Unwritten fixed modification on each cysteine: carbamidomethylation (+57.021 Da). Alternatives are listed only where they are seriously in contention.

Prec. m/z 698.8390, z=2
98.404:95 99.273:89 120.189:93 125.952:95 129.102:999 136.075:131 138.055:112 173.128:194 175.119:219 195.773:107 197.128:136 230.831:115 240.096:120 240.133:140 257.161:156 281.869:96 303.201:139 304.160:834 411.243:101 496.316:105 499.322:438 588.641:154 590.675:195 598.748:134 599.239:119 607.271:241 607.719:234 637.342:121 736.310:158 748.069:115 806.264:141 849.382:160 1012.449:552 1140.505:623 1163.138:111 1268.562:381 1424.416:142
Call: KQQYLESTDER
Conf.: 99%
PTMs: none; Formula: C58H93N17O23; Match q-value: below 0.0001
What each peak is: y1 175.119; y2 304.160; y5 607.271; y6 736.310; y7 849.382; y8 1012.449; y9 1140.505; y10 1268.562; b2 257.161; b2-NH3 240.133; Imm-Y 136.075

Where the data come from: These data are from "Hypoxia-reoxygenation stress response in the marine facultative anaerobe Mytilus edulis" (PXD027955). Species: Mytilus edulis. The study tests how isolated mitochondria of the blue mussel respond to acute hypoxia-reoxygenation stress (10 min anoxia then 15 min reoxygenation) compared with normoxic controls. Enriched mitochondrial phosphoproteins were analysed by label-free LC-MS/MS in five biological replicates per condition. Proteolysis was carried out with trypsin. What were the spectra measured on? Q Exactive.